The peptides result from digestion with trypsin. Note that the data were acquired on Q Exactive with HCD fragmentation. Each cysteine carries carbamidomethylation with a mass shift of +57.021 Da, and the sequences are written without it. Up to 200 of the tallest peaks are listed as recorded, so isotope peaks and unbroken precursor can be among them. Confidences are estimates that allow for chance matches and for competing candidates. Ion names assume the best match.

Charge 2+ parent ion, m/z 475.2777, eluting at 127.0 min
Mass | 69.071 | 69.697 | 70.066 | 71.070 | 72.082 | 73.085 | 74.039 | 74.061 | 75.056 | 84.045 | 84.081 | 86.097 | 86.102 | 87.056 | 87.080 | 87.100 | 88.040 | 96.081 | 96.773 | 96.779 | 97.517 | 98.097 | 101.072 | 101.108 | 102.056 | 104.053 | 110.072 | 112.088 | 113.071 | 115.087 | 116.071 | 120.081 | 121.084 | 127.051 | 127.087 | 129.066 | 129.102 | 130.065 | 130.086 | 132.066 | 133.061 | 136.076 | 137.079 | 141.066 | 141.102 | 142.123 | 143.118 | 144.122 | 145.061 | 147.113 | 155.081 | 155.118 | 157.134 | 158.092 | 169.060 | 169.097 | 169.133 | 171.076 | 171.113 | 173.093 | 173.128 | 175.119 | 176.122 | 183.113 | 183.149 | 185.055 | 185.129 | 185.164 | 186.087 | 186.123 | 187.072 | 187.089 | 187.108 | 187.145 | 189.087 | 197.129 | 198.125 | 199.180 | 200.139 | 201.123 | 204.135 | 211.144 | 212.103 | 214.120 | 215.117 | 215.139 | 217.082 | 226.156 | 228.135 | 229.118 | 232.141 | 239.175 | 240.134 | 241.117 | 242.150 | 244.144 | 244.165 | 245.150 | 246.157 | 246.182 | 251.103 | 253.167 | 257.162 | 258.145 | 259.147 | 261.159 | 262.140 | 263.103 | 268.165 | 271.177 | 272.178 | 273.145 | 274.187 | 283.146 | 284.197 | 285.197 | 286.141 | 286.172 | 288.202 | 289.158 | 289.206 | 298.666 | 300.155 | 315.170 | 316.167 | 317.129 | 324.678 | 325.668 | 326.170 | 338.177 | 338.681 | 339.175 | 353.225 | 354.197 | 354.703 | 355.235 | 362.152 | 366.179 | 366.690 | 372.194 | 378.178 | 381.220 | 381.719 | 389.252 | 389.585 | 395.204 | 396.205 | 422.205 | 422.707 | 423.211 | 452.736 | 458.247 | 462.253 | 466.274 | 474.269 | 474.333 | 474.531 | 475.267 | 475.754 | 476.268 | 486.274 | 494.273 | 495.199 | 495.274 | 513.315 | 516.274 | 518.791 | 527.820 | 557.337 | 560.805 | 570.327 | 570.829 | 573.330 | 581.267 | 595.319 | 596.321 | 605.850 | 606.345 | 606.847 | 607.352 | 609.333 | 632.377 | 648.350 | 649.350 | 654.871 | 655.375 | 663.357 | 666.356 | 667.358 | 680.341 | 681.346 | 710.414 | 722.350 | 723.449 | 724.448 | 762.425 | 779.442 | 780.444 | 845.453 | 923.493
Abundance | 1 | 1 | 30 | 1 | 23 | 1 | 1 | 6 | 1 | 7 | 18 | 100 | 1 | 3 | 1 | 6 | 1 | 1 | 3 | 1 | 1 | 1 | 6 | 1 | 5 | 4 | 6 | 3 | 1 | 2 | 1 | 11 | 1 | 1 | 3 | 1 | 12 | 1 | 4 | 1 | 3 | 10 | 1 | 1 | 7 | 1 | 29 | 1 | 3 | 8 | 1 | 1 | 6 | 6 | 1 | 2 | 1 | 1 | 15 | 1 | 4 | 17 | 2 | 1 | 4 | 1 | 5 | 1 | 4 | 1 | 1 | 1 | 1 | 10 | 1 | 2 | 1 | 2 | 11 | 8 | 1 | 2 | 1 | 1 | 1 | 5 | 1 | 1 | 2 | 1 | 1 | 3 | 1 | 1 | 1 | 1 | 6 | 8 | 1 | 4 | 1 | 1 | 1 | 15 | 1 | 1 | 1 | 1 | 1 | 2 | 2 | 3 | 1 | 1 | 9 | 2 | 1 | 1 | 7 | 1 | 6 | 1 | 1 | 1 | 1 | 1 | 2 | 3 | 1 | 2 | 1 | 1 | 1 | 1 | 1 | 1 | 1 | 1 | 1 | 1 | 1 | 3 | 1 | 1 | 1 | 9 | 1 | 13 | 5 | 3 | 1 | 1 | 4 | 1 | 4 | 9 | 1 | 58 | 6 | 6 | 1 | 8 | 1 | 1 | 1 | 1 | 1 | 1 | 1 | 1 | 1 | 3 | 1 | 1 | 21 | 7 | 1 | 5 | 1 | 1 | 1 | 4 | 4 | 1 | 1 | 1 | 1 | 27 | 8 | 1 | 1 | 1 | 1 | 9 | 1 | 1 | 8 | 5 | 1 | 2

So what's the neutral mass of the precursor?
948.541 Da, the result of (m/z minus 1.00728) times 2.

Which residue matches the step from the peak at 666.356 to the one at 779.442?
A gap of 113.086 fits leucine or isoleucine (L/I), residue mass 113.084.

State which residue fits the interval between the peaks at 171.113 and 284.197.
Observed difference: 113.084. Matching residue: leucine or isoleucine (L/I). Residue mass: 113.084.

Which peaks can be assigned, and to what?
175.119: y1, 232.141: y2, 395.204: y3, 494.273: y4, 595.319: y5, 666.356: y6, 779.442: y7, 171.113: b2, 284.197: b3, 355.235: b4, 158.092: y1-NH3, 378.178: y3-NH3, 289.158: y5-H2O^2, 648.350: y6-H2O, 324.678: y6-H2O^2, 381.220: y7-H2O^2, 143.118: a2, 466.274: parent-H2O^2, 155.081: internal AT-H2O, 157.134: internal LA-CO, 173.093: internal AT, 173.128: internal TV-CO, 183.113: internal TV-H2O, 185.129: internal LA, 201.123: internal TV, 72.082: imm. V, 74.061: imm. T, 86.097: imm. L/I, 112.088: imm. R-NH3, 136.076: imm. Y, 73.085: imm. V+i, 137.079: imm. Y+i, 144.122: a2+i, 176.122: y1+i, 381.719: y7-H2O^2+i, 396.205: y3+i, 495.274: y4+i, 596.321: y5+i, 649.350: y6-H2O+i, 667.358: y6+i, 780.444: y7+i

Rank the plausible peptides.
GLLATVYGR (confidence 0.99)

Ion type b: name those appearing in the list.
b2, b3 and b4.

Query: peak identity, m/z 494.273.
The ion observed at m/z 494.273 is y4. It represents the last 4 residues (VYGR), charge 1+.

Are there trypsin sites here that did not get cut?
No, none.